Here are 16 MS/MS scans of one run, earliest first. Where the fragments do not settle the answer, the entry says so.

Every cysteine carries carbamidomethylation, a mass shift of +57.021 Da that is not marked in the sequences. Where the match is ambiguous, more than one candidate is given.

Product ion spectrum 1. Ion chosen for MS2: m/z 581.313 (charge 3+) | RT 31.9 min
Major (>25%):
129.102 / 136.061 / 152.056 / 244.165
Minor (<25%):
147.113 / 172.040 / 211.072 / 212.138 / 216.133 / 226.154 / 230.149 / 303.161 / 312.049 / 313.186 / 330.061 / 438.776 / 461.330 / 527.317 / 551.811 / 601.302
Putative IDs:
1) KTPSKPPAQLS(ph)PSVPK (prob. 85%)
Formula: C75H129N20O25P
Calculated monoisotopic mass: 1740.9175 Da
Explained intensity: 52%
Backbone bonds with an ion: 4 of 15
Source protein: DNA repair protein XRCC1 (XRCC1, P18887)
Neutral mass: 1740.917 Da
Stretches of unproven order: K1-T2, P3-S11, P12-V14
Fragment annotation:
* 129.102 = y1-H2O
* 147.113 = y1
* 212.138 = b2-H2O
* 226.154 = y2-H2O
* 230.149 = b2
* 244.165 = y2
* 313.186 = PSK internal
* 527.317 = y5
* 551.811 = y11-H3PO4++

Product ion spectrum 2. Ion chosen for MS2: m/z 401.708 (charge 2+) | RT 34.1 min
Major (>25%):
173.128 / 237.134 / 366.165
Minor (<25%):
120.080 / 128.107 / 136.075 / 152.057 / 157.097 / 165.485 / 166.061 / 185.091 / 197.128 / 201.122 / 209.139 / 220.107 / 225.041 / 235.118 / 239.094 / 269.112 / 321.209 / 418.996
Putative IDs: no reliable match
Neutral mass: 801.401 Da

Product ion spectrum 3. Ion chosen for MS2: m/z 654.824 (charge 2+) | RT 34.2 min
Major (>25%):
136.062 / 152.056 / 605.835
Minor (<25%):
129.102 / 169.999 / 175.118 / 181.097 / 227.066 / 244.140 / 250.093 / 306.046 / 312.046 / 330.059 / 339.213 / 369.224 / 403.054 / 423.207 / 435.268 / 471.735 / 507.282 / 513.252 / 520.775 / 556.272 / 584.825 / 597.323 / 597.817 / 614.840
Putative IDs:
1) KKIS(ph)ASTSHNR (prob. 20%)
2) KKISAS(ph)TSHNR (prob. 5%)
Neutral mass: 1307.633 Da
Fragment annotation under the best match:
* 175.118 = y1
* 513.252 = y4
* 605.835 = precursor-H3PO4++

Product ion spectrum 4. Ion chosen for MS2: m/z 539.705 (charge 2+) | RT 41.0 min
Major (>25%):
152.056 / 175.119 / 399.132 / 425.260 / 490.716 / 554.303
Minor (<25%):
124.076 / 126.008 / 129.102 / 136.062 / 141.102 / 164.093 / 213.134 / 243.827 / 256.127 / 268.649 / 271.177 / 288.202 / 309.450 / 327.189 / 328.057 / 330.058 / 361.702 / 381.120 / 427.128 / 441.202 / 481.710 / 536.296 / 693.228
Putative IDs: none found
Neutral mass: 1077.395 Da

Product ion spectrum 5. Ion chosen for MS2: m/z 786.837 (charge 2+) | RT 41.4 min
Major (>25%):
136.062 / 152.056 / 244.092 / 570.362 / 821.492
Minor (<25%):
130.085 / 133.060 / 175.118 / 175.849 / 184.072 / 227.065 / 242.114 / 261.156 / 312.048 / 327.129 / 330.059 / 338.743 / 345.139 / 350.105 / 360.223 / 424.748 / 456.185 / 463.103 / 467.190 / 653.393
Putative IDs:
1) DQTAS(ph)APAT(ph)PLVNK (prob. 95%)
Formula: C60H103N17O28P2
Calculated monoisotopic mass: 1571.6634 Da
Explained intensity: 40%
Backbone bonds with an ion: 5 of 13
Source protein: Cordon-bleu protein-like 1 (COBLL1, Q53SF7)
Neutral mass: 1571.659 Da
Stretches of unproven order: D1-Q2, A4-T9, P10-L11, N13-K14
Fragment annotation:
* 130.085 = y1-NH3
* 227.065 = b2-NH3
* 244.092 = b2
* 261.156 = y2
* 327.129 = b3-H2O
* 345.139 = b3
* 360.223 = y3
* 570.362 = y5
* 653.393 = y6-H3PO4
* 821.492 = y8-H3PO4

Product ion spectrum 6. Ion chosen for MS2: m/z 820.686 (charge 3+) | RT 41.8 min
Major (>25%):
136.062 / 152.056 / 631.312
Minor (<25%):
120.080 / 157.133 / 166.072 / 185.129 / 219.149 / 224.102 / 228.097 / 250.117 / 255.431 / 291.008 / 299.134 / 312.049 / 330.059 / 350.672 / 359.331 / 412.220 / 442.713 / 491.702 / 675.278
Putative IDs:
1) ALSSAVQASPTS(ph)PGGSPSS(ph)PSSGQR (prob. 25%)
2) ALSSAVQASPTSPGGS(ph)PSS(ph)PSSGQR (prob. 20%)
Neutral mass: 2459.036 Da
Fragment annotation under the best match:
* 157.133 = a2
* 185.129 = b2
* 299.134 = PGGS internal
* 350.672 = y7-H3PO4++
* 412.220 = b5-H2O
* 442.713 = y9-H3PO4++
* 491.702 = y9++
* 631.312 = y6
* 675.278 = y14-H3PO4++

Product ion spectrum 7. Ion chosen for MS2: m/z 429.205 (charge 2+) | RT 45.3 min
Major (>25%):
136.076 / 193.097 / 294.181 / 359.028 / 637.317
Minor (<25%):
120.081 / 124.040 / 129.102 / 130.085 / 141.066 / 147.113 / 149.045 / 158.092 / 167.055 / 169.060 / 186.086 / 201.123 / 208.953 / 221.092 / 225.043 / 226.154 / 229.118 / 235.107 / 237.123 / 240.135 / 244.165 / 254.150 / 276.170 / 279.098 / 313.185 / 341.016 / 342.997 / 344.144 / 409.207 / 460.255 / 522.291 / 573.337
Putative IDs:
1) DLYGDFK (prob. 30%)
Neutral mass: 856.395 Da
Fragment annotation:
* 120.081 = imm F
* 129.102 = y1-H2O
* 130.085 = y1-NH3
* 136.076 = imm Y
* 147.113 = y1
* 201.123 = a2
* 229.118 = b2
* 276.170 = y2-H2O
* 294.181 = y2
* 409.207 = y3

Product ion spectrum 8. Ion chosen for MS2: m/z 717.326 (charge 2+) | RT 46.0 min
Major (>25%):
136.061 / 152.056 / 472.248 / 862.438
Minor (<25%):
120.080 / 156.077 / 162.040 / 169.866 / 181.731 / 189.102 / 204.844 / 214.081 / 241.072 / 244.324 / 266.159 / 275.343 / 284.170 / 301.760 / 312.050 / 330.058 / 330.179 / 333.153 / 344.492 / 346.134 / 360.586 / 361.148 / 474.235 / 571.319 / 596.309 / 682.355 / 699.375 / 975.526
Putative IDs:
1) SGS(ph)FLYQVSTHK (prob. 90%)
2) S(ph)GSFLYQVSTHK (prob. 5%)
Formula: C61H93N16O22P
Calculated monoisotopic mass: 1432.6388 Da
Explained intensity: 48%
Backbone bonds with an ion: 6 of 11
Source protein: Filaggrin (FLG, P20930)
Neutral mass: 1432.637 Da
Stretches of unproven order: S1-F4, S9-T10, H11-K12
Fragment annotation under the best match:
* 120.080 = imm F
* 214.081 = b3-H3PO4
* 266.159 = y2-H2O
* 284.170 = y2
* 361.148 = b4-H3PO4
* 472.248 = y4
* 474.235 = b5-H3PO4
* 571.319 = y5
* 596.309 = y10-H3PO4++
* 682.355 = y6-NH3
* 699.375 = y6
* 862.438 = y7
* 975.526 = y8

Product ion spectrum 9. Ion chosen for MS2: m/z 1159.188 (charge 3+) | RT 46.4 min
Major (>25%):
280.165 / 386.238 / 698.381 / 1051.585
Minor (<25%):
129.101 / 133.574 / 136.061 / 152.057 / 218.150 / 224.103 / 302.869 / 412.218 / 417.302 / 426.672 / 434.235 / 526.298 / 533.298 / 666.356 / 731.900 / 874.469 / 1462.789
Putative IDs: unknown
Neutral mass: 3474.542 Da

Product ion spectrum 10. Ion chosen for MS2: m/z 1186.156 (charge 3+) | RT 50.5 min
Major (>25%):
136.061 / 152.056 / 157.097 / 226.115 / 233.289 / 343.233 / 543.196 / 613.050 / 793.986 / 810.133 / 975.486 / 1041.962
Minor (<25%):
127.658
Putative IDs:
1) GAPSQDDESGGIEDSPDRGACST(ph)PDMPQFEPVK (prob. 25%)
2) GAPSQDDESGGIEDS(ph)PDRGACSTPDMPQFEPVK (prob. 15%)
3) GAPSQDDESGGIEDSPDRGACS(ph)TPDMPQFEPVK (prob. 10%)
Neutral mass: 3555.446 Da
Fragment annotation under the best match:
* 226.115 = b3
* 343.233 = y3
* 975.486 = y8

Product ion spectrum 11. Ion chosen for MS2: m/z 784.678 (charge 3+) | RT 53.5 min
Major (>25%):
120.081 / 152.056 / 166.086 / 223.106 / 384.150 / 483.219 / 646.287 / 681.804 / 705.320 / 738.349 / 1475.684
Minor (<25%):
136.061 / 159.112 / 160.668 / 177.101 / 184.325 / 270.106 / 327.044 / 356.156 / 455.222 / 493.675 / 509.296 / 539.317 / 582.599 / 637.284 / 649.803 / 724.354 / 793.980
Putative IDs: no confident match
Neutral mass: 2351.012 Da

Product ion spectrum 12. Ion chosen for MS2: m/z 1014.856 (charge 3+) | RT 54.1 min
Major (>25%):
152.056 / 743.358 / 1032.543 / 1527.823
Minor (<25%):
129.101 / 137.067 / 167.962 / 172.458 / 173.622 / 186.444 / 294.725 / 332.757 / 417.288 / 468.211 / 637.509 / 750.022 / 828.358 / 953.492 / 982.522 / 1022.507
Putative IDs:
1) (pyro)-QAPAPTVIRDPPSITPAVKS(ph)PLPGPSEEK (prob. 55%)
Neutral mass: 3041.546 Da
Fragment annotation:
* 129.101 = y1-H2O
* 468.211 = PGPSE internal
* 743.358 = y7
* 953.492 = y9
* 1022.507 = y10-H3PO4
* 1032.543 = b10
* 1527.823 = b15

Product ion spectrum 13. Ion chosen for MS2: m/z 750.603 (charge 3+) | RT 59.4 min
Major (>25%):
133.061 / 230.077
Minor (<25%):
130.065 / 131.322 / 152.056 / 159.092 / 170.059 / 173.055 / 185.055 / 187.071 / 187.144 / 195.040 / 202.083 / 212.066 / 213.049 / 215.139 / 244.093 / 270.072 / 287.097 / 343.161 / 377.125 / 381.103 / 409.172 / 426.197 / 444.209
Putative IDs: unidentified
Neutral mass: 2248.787 Da

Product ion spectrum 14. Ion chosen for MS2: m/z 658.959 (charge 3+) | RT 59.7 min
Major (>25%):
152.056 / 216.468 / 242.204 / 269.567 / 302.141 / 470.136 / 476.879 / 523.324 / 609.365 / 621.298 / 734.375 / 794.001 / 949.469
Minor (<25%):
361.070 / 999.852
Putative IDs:
1) SCSS(ph)PAVSAVSQLPLS(ph)PK (prob. 20%)
2) S(ph)CSSPAVSAVSQLPLS(ph)PK (prob. 20%)
3) SCSSPAVS(ph)AVSQLPLS(ph)PK (prob. 15%)
4) SCS(ph)SPAVSAVSQLPLS(ph)PK (prob. 5%)
Neutral mass: 1973.855 Da
Fragment annotation under the best match:
* 523.324 = y5-H3PO4
* 621.298 = y5
* 734.375 = y6
* 949.469 = y8

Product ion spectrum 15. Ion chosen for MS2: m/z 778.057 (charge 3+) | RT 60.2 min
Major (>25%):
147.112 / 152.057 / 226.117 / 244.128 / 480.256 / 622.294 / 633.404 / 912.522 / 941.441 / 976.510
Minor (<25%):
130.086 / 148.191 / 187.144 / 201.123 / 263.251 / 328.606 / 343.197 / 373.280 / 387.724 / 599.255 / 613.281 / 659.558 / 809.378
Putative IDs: none found
Neutral mass: 2331.149 Da

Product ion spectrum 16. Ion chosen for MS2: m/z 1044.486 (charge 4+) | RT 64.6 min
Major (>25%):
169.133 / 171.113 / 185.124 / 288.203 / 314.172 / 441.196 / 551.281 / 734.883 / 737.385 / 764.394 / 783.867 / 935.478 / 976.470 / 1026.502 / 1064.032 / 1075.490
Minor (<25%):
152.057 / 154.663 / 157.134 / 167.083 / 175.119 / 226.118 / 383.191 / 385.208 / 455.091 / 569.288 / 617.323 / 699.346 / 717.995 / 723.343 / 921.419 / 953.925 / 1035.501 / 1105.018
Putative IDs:
1) LAEAPSPAPTPSPT(ph)PVEDLGPQTSTSPGRLS(ph)PDFAEELR (prob. 55%)
2) LAEAPSPAPTPS(ph)PTPVEDLGPQTSTSPGRLS(ph)PDFAEELR (prob. 25%)
3) LAEAPSPAPT(ph)PSPTPVEDLGPQTSTSPGRLS(ph)PDFAEELR (prob. 5%)
Neutral mass: 4173.915 Da
Fragment annotation under the best match:
* 157.134 = a2
* 171.113 = LG internal
* 175.119 = y1
* 226.118 = PQ internal
* 288.203 = y2
* 314.172 = b3
* 383.191 = PTPS internal
* 385.208 = b4
* 441.196 = PVED internal
* 551.281 = b6-H2O
* 569.288 = b6
* 617.323 = y5
* 723.343 = y19+++
* 734.883 = y13-H3PO4++
* 737.385 = b8
* 764.394 = y6
* 783.867 = y13++
* 921.419 = y16++
* 935.478 = b10
* 976.470 = y8
* 1035.501 = y19-H3PO4++
* 1064.032 = y20-H3PO4++
* 1075.490 = y19-H2O++

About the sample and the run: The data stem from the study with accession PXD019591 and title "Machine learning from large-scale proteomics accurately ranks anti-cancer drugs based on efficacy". The material is from Homo sapiens. Recorded for this sample: material: cancer cell line. Proteins were digested with trypsin. The spectra were recorded on Q Exactive Plus.